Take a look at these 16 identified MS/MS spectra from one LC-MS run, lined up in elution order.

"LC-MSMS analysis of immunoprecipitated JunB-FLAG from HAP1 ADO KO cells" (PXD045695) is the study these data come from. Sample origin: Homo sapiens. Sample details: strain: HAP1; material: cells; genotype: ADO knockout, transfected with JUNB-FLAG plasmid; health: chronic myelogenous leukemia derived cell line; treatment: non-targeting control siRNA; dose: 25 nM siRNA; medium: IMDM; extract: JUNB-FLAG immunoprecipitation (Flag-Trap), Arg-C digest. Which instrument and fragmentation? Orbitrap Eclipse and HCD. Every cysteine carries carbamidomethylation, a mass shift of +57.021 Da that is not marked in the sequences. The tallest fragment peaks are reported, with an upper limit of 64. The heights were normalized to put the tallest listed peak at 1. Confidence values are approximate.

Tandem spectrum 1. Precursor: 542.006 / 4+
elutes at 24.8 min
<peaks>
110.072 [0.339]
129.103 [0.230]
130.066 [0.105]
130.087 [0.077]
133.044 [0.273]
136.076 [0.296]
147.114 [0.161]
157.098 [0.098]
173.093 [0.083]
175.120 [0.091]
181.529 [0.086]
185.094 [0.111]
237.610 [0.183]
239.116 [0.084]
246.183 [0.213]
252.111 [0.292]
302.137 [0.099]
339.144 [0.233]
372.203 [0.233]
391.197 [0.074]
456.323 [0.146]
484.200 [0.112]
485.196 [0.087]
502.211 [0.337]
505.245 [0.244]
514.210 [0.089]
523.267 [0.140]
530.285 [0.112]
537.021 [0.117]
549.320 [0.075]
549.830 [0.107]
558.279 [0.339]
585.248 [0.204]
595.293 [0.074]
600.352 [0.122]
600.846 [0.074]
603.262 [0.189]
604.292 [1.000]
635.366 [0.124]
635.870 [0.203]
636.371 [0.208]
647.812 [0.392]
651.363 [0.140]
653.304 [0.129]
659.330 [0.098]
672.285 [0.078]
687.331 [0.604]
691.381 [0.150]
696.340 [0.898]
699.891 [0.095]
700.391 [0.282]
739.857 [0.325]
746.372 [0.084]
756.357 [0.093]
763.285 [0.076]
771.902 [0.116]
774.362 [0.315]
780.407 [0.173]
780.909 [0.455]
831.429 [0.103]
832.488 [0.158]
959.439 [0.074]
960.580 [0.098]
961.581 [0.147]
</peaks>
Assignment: RSQWESPSPTPSYRDSER
ID confidence: 99%
PTMs: none
Monoisotopic mass: 2163.9934 Da
Peaks accounted for:
175.12  y1+
391.20  y3+
505.25  y8++
604.29  y10++
647.81  y11++
696.34  y12++
739.86  y13++
372.20  b3+
558.28  b4+
687.33  b5+
774.36  b6+
595.29  y10-H2O++
756.36  b6-H2O+
659.33  a5+
746.37  a6+
136.08  imm. Y

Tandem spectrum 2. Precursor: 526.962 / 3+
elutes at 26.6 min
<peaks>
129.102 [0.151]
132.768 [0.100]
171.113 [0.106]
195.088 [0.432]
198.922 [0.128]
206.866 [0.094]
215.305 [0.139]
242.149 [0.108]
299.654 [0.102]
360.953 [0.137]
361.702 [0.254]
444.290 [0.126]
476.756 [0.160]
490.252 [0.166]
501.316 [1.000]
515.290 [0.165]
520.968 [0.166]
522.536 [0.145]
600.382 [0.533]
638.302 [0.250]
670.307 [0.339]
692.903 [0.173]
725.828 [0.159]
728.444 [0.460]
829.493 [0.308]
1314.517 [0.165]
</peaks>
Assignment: GHEQKGLTGAVGGVIR
ID confidence: 90%
PTMs: none
Monoisotopic mass: 1577.8638 Da
Peaks accounted for:
444.29  y4+
501.32  y5+
600.38  y6+
728.44  y8+
829.49  y9+
692.90  y14++
195.09  b2+
490.25  b10++
171.11  int. GL

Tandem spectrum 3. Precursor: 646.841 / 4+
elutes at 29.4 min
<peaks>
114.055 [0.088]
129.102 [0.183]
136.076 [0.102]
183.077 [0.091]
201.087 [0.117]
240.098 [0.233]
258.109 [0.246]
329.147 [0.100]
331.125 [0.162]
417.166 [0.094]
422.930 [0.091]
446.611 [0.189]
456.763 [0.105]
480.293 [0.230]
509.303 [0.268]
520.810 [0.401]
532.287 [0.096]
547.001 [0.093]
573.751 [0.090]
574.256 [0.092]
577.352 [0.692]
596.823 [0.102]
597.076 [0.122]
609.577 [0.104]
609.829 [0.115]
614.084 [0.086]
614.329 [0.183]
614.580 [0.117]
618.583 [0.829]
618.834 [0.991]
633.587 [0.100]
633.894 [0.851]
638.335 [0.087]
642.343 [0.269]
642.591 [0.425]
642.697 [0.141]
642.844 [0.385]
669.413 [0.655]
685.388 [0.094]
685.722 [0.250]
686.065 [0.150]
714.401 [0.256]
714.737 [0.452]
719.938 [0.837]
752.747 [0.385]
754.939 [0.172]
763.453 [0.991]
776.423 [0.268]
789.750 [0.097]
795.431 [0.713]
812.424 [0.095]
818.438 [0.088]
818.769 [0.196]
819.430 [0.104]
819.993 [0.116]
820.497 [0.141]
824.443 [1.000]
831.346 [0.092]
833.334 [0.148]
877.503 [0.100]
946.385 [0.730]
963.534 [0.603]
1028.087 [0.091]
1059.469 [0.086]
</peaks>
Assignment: [Acetyl]-ASGADSKGDDLSTAILKQKNRPNR
ID confidence: 99%
PTMs: acetylation on the N-terminus
Monoisotopic mass: 2583.3365 Da
Peaks accounted for:
456.76  y7++
520.81  y8++
577.35  y9++
633.89  y10++
422.93  y10+++
669.41  y11++
446.61  y11+++
719.94  y12++
480.29  y12+++
763.45  y13++
509.30  y13+++
819.99  y14++
547.00  y14+++
877.50  y15++
963.53  y17++
642.70  y17+++
685.39  y18+++
714.40  y19+++
752.75  y20+++
776.42  y21+++
795.43  y22+++
596.82  y22++++
824.44  y23+++
618.58  y23++++
114.06  b1+
201.09  b2+
258.11  b3+
329.15  b4+
831.35  b9+
946.39  b10+
1059.47  b11+
573.75  b12++
754.94  y13-NH3++
183.08  b2-H2O+
240.10  b3-H2O+
642.34  p-H2O++++
642.59  p-NH3++++
331.13  int. SGAD
574.26  b12++ 13C
597.08  y22++++ 13C
618.83  y23++++ 13C
642.84  p-NH3++++ 13C
714.74  y19+++ 13C
820.50  y14++ 13C

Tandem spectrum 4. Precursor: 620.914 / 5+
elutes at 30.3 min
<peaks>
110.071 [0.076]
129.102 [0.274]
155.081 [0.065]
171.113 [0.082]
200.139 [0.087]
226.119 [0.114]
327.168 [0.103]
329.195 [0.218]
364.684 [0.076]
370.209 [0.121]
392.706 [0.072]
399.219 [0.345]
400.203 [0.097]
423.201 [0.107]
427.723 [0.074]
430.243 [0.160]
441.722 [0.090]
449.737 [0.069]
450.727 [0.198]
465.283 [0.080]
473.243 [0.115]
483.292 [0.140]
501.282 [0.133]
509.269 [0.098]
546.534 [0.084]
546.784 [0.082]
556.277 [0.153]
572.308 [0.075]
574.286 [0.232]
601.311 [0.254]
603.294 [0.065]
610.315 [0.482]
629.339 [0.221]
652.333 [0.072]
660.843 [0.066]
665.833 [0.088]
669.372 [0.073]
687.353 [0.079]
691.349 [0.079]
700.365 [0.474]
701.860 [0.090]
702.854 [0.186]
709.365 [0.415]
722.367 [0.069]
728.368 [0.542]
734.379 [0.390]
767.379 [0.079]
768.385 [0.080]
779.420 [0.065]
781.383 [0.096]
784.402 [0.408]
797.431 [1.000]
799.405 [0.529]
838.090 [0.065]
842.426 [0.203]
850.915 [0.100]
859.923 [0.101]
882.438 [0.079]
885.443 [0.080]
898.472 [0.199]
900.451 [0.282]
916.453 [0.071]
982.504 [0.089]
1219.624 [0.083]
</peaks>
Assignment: AKGSETPGATPGSKIWDPTPSHTPAGAATPGR
ID confidence: 99%
PTMs: none
Monoisotopic mass: 3099.5374 Da
Peaks accounted for:
329.20  y3+
430.24  y4+
501.28  y5+
629.34  y7+
797.43  y9+
399.22  y9++
898.47  y10+
1219.62  y13+
610.32  y13++
660.84  y14++
709.37  y15++
859.92  y17++
916.45  y18++
734.38  y22+++
200.14  b2+
473.24  b5+
574.29  b6+
728.37  b8+
364.68  b8++
799.41  b9+
400.20  b9++
900.45  b10+
450.73  b10++
842.43  b17++
779.42  y9-H2O+
509.27  y11-H2O++
601.31  y13-H2O++
652.33  y14-NH3++
850.92  y17-H2O++
327.17  b4-NH3+
556.28  b6-H2O+
781.38  b9-H2O+
882.44  b10-H2O+
441.72  b10-H2O++
700.37  a8+
155.08  int. PG
226.12  int. PGA
370.21  int. PGSK
423.20  int. TPSH
483.29  int. PGSKI
669.37  int. PGSKIW
110.07  imm. H

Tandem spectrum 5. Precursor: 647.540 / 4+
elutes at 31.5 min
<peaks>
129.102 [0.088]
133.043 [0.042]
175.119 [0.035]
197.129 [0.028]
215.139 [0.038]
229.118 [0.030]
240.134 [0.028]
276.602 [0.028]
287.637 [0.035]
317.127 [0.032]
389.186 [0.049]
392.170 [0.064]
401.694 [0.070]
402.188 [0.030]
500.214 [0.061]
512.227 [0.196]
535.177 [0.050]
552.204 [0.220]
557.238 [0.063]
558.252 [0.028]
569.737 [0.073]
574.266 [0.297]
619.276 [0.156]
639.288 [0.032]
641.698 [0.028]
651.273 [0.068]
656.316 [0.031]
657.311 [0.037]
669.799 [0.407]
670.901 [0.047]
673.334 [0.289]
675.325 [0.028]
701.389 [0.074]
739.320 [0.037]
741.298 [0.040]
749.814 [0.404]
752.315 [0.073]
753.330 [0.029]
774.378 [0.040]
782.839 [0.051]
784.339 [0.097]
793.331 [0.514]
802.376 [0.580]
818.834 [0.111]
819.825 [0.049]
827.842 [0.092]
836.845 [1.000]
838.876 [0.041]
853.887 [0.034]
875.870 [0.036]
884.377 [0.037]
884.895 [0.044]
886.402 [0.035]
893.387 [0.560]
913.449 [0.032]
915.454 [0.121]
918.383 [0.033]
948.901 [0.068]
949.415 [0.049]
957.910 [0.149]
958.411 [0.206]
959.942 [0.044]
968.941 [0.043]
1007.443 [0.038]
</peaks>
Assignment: KEMGQVEISSCTVDRDTVCGCR
ID confidence: 99%
PTMs: only the fixed ones
Monoisotopic mass: 2586.1295 Da
Peaks accounted for:
175.12  y1+
392.17  y3+
552.20  y4+
276.60  y4++
651.27  y5+
752.32  y6+
512.23  y8++
569.74  y9++
619.28  y10++
669.80  y11++
749.81  y12++
500.21  y12+++
793.33  y13++
836.85  y14++
893.39  y15++
957.91  y16++
1007.44  y17++
389.19  b3+
574.27  b5+
287.64  b5++
673.33  b6+
802.38  b7+
401.69  b7++
915.45  b8+
968.94  b17++
535.18  y4-NH3+
741.30  y12-NH3++
827.84  y14-H2O++
884.38  y15-H2O++
948.90  y16-H2O++
240.13  b2-H2O+
557.24  b5-NH3+
959.94  b17-H2O++
774.38  a7+
229.12  int. VE
317.13  int. MGQ
133.04  imm. C(cam)
958.41  y16++ 13C

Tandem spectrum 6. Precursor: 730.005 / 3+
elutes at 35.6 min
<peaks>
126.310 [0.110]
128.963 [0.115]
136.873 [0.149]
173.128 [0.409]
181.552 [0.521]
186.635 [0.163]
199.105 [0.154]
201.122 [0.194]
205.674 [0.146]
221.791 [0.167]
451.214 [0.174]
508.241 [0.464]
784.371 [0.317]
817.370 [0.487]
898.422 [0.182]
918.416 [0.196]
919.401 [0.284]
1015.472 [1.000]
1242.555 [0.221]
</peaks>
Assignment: SLSNSNPDISGTPTSPDDEVR
ID confidence: 90%
PTMs: none
Monoisotopic mass: 2186.9927 Da
Peaks accounted for:
817.37  y7+
918.42  y8+
508.24  y9++
201.12  b2+
1015.47  b10+
1242.56  y12-H2O+
784.37  y15-H2O++
173.13  a2+

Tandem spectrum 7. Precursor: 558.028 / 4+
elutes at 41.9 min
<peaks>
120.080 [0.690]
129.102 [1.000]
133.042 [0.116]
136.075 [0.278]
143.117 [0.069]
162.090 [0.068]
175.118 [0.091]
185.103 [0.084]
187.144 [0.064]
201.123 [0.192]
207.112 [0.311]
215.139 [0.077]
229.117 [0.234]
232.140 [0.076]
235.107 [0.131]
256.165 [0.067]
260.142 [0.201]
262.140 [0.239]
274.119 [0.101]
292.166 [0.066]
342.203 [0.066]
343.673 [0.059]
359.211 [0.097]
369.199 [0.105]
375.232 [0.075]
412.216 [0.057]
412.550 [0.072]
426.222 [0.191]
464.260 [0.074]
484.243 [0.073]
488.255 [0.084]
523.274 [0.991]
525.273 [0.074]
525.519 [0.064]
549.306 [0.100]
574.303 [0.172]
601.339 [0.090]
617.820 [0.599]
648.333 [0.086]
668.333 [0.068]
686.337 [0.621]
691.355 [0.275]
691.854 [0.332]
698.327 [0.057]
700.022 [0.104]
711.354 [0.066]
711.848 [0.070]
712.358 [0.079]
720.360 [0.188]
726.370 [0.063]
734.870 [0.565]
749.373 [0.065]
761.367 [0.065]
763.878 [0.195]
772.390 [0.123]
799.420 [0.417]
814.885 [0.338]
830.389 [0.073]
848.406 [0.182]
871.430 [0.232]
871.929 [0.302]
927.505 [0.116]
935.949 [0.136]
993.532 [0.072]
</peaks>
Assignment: MKVELCSFSGYKIYPGHGR
ID confidence: 99%
PTMs: only the fixed ones
Monoisotopic mass: 2228.0871 Da
Peaks accounted for:
175.12  y1+
232.14  y2+
369.20  y3+
185.10  y3++
426.22  y4+
523.27  y5+
262.14  y5++
686.34  y6+
343.67  y6++
799.42  y7+
927.51  y8+
464.26  y8++
574.30  y10++
617.82  y11++
412.22  y11+++
691.36  y12++
734.87  y13++
814.89  y14++
871.43  y15++
935.95  y16++
700.02  y18+++
260.14  b2+
359.21  b3+
488.26  b4+
601.34  b5+
761.37  b6+
848.41  b7+
772.39  b13++
292.17  b5-H2O++
830.39  b7-H2O+
763.88  b13-NH3++
201.12  int. VE-CO
207.11  int. SF-CO
229.12  int. VE
235.11  int. SF
274.12  int. LC
342.20  int. VEL
120.08  imm. F
133.04  imm. C(cam)
136.08  imm. Y
412.55  y11+++ 13C
691.85  y12++ 13C
871.93  y15++ 13C

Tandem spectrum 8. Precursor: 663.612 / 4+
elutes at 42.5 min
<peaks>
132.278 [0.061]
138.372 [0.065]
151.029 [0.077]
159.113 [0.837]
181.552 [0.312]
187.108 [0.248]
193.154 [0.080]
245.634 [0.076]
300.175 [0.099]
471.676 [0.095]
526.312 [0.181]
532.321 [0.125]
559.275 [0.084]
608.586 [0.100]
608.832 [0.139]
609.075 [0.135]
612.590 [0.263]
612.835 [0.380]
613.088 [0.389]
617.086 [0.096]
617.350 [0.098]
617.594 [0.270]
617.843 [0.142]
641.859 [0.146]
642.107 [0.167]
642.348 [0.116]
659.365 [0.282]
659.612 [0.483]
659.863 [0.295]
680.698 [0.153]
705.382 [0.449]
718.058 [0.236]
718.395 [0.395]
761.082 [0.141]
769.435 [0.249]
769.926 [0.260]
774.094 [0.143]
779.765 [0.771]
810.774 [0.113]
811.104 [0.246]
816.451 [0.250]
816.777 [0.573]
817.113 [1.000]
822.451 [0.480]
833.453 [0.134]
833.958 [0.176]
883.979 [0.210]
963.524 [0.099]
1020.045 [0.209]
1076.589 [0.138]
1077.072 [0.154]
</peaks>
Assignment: SVQGKLNSATQKQTESYLRPLFR
ID confidence: 99%
PTMs: none
Monoisotopic mass: 2650.4191 Da
Peaks accounted for:
532.32  y4+
526.31  y8++
705.38  y11++
769.44  y12++
833.45  y13++
883.98  y14++
642.35  y16+++
1020.05  y17++
1076.59  y18++
718.06  y18+++
779.77  y20+++
822.45  y21+++
617.09  y21++++
641.86  y22++++
187.11  b2+
612.84  b12-H2O++
159.11  a2+
659.37  p-NH3++++
642.11  y22++++ 13C
659.61  p-NH3++++ 13C
659.86  p-NH3++++ 13C2
718.40  y18+++ 13C
833.96  y13++ 13C

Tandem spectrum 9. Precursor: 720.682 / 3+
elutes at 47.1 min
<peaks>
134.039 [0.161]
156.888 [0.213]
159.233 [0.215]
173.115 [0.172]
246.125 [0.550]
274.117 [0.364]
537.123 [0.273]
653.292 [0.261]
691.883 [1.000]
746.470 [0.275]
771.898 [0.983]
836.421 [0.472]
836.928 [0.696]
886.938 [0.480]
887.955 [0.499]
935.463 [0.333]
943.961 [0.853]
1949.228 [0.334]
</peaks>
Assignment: SWNTECPSFPGERPLQVR
ID confidence: 90%
PTMs: only the fixed ones
Monoisotopic mass: 2159.0218 Da
Peaks accounted for:
691.88  y12++
771.90  y13++
836.42  y14++
886.94  y15++
943.96  y16++
274.12  b2+
935.46  y16-NH3++
246.13  a2+
836.93  y14++ 13C

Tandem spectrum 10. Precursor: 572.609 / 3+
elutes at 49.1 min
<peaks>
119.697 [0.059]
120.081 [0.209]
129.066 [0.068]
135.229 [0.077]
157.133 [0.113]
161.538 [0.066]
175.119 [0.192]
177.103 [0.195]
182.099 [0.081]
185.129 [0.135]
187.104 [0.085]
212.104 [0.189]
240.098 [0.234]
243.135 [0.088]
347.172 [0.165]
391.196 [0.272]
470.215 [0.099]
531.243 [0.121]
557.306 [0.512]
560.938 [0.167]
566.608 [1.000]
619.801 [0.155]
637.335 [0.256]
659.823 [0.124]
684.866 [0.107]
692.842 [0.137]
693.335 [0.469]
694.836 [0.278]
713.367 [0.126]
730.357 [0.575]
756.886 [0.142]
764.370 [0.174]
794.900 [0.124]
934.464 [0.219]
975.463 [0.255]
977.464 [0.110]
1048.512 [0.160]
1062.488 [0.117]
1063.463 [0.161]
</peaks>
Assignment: QQAAFRDFDFVSER
ID confidence: 90%
PTMs: none
Monoisotopic mass: 1714.8063 Da
Peaks accounted for:
175.12  y1+
391.20  y3+
637.34  y5+
694.84  y11++
730.36  y12++
240.10  b2-NH3+
531.24  b9-H2O++
566.61  p-H2O+++
120.08  imm. F

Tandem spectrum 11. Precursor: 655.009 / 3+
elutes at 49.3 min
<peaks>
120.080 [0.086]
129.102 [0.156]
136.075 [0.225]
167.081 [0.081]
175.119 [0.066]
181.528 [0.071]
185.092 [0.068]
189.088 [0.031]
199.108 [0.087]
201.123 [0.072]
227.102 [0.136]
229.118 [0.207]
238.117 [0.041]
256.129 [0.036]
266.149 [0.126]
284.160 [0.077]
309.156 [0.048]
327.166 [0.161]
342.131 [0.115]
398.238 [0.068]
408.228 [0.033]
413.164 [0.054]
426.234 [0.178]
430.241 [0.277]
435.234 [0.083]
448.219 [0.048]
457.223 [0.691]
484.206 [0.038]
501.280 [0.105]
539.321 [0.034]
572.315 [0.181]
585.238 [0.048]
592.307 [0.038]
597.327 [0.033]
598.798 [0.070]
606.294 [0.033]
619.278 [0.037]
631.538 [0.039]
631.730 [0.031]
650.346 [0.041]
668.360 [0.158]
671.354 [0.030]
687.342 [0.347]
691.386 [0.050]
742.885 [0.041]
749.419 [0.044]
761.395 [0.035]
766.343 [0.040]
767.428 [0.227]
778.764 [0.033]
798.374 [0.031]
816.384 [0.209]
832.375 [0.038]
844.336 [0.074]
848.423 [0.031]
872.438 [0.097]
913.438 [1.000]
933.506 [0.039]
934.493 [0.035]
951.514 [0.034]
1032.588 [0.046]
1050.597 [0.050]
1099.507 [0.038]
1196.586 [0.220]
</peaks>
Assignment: VELPGTAVPSVPEDAAPASR
ID confidence: 99%
PTMs: none
Monoisotopic mass: 1962.0058 Da
Peaks accounted for:
175.12  y1+
430.24  y4+
501.28  y5+
572.32  y6+
687.34  y7+
816.38  y8+
913.44  y9+
457.22  y9++
1196.59  y12+
598.80  y12++
229.12  b2+
597.33  b6+
668.36  b7+
767.43  b8+
951.51  b10+
798.37  y8-H2O+
448.22  y9-H2O++
650.35  b7-H2O+
749.42  b8-H2O+
933.51  b10-H2O+
201.12  a2+
167.08  int. PS-H2O
185.09  int. PS
199.11  int. PE-CO
227.10  int. PE
238.12  int. PGT-H2O
256.13  int. PGT
266.15  int. VPS-H2O
284.16  int. VPS
327.17  int. PGTA
342.13  int. PED
413.16  int. PEDA
426.23  int. PGTAV
484.21  int. PEDAA

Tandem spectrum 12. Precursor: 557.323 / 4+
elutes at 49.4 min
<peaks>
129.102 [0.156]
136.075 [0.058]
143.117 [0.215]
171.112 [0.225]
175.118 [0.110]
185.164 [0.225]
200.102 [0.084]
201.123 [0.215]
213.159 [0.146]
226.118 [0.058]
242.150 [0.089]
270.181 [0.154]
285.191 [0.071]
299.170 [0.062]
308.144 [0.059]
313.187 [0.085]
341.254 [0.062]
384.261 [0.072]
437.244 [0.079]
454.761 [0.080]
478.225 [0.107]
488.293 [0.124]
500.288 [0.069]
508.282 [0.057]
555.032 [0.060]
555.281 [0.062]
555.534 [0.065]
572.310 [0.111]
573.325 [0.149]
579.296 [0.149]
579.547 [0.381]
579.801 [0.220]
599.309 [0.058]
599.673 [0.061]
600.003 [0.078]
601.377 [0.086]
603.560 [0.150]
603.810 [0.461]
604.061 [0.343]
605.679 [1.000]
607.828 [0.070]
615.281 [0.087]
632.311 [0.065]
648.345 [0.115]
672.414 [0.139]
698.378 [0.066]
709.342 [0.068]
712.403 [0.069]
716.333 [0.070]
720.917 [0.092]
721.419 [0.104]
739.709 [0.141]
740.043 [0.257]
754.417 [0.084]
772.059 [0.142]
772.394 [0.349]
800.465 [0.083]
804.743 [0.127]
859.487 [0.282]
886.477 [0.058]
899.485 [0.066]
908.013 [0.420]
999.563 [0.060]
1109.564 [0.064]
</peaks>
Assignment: VAAGLPPILVHTDAAQALGKQR
ID confidence: 99%
PTMs: none
Monoisotopic mass: 2225.2644 Da
Peaks accounted for:
175.12  y1+
488.29  y4+
601.38  y5+
672.41  y6+
800.47  y7+
648.35  y12++
754.42  y14++
859.49  y16++
573.33  y16+++
908.01  y17++
605.68  y17+++
171.11  b2+
242.15  b3+
299.17  b4+
143.12  a2+
200.10  int. AAG
313.19  int. QAL
Apparently also in the isolation window: VLGVPPPQIFWKKENESLTHSTDR, charge 5, m/z 556.50; its peaks: b2+ 213.16, b3+ 270.18, y4+ 478.23, y5+ 615.28, y6+ 716.33

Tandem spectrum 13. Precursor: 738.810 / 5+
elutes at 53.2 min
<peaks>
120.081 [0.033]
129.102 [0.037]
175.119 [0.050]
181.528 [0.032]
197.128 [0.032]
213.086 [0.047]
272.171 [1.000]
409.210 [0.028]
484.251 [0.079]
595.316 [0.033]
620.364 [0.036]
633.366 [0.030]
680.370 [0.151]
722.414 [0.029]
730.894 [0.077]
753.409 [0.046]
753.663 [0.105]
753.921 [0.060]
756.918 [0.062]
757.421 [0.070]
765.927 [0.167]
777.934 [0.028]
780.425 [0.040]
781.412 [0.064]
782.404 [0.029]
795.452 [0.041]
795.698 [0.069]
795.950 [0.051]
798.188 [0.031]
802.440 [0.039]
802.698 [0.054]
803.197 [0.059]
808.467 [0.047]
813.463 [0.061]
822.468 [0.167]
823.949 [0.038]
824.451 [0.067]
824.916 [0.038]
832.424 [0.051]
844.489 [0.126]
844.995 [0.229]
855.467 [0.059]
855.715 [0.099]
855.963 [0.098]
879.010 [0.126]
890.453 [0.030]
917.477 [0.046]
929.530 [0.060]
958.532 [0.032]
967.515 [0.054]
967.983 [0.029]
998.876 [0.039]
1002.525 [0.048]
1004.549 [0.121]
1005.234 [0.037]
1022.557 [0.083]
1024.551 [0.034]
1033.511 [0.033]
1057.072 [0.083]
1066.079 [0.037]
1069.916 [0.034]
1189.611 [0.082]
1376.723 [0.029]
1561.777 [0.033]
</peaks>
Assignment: LTSIKSTTLRVDQSILTGESVSVIKHTDPVPDPR
ID confidence: 90%
PTMs: none
Monoisotopic mass: 3689.0000 Da
Peaks accounted for:
175.12  y1+
272.17  y2+
484.25  y4+
680.37  y6+
1033.51  y9+
730.89  y13++
780.43  y14++
823.95  y15++
967.52  y18++
722.41  b13++
765.93  b14++
822.47  b15++
879.01  b16++
929.53  b17++
1022.56  b19++
1066.08  b20++
197.13  b2-H2O+
756.92  b14-H2O++
757.42  b14-NH3++
813.46  b15-H2O++
1057.07  b20-H2O++
213.09  int. DP
409.21  int. DPVP
824.45  y15++ 13C

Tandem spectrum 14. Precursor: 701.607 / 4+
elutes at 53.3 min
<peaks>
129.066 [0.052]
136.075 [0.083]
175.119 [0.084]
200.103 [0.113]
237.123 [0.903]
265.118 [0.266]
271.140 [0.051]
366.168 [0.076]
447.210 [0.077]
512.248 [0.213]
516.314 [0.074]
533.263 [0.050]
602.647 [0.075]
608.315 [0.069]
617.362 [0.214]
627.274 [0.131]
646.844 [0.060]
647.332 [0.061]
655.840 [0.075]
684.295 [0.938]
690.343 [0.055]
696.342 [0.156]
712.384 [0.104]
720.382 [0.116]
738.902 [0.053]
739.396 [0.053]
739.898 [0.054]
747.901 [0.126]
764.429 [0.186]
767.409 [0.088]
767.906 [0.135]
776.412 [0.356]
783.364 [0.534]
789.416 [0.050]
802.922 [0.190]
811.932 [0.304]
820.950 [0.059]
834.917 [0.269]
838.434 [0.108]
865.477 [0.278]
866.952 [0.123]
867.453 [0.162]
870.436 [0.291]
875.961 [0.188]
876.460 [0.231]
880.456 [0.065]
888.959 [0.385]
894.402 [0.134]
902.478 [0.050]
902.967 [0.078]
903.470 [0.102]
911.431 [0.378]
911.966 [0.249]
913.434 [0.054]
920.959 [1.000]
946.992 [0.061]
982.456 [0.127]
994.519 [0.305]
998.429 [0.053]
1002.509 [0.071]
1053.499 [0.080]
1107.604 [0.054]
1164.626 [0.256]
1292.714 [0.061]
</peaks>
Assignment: QFKELLEDHGLLAGAQAAQVGDSYSR
ID confidence: 99%
PTMs: none
Monoisotopic mass: 2802.3937 Da
Peaks accounted for:
175.12  y1+
512.25  y4+
627.27  y5+
684.30  y6+
783.36  y7+
911.43  y8+
982.46  y9+
1053.50  y10+
655.84  b11++
712.38  b12++
747.90  b13++
776.41  b14++
811.93  b15++
875.96  b16++
946.99  b18++
894.40  y8-NH3+
447.21  y8-H2O++
647.33  b11-NH3++
738.90  b13-H2O++
767.41  b14-H2O++
767.91  b14-NH3++
802.92  b15-H2O++
866.95  b16-H2O++
867.45  b16-NH3++
902.48  b17-H2O++
902.97  b17-NH3++
1002.51  b19-NH3++
129.07  int. AG
200.10  int. AQ
271.14  int. AQA
136.08  imm. Y
876.46  b16++ 13C
903.47  b17-NH3++ 13C

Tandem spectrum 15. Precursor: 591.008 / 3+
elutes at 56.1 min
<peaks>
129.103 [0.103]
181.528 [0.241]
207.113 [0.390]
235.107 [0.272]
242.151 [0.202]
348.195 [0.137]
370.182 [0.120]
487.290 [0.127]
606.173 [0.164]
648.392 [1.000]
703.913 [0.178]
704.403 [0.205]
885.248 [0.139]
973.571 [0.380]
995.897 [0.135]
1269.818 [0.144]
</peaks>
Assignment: SFLQPPKPLSSLSTLR
ID confidence: 90%
PTMs: none
Monoisotopic mass: 1770.0040 Da
Peaks accounted for:
973.57  y9+
487.29  y9++
648.39  y12++
235.11  b2+
348.20  b3+
703.91  y13-NH3++
207.11  a2+
242.15  int. LQ

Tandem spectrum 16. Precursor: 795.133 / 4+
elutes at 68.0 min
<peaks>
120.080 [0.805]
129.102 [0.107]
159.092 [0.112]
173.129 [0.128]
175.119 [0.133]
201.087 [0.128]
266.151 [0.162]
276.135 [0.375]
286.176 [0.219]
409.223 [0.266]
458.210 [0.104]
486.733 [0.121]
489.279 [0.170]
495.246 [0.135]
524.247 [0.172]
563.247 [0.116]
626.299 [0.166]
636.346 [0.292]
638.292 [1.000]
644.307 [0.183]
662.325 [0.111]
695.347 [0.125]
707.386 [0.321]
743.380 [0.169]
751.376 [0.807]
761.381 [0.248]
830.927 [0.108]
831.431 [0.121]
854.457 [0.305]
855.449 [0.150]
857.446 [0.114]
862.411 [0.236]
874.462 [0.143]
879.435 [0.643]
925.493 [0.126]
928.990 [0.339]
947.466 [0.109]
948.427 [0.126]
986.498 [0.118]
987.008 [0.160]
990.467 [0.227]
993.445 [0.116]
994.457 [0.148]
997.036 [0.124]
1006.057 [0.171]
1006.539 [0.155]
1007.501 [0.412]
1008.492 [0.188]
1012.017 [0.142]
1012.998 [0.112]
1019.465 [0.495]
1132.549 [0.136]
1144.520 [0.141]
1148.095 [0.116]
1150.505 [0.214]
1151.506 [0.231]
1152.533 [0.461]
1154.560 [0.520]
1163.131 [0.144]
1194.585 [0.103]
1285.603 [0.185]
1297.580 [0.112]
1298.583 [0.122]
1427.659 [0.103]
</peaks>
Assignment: EAFQSVVLPAFEKSCQAMFQQINDSFR
ID confidence: 99%
PTMs: only the fixed ones
Monoisotopic mass: 3176.5059 Da
Peaks accounted for:
175.12  y1+
409.22  y3+
524.25  y4+
638.29  y5+
751.38  y6+
879.44  y7+
1007.50  y8+
1154.56  y9+
1285.60  y10+
1152.53  y19++
201.09  b2+
563.25  b5+
761.38  b7+
874.46  b8+
862.41  y7-NH3+
990.47  y8-NH3+
495.25  y8-H2O++
458.21  b4-H2O+
644.31  b6-H2O+
743.38  b7-H2O+
857.45  b8-NH3+
276.14  int. FQ
286.18  int. SVV
120.08  imm. F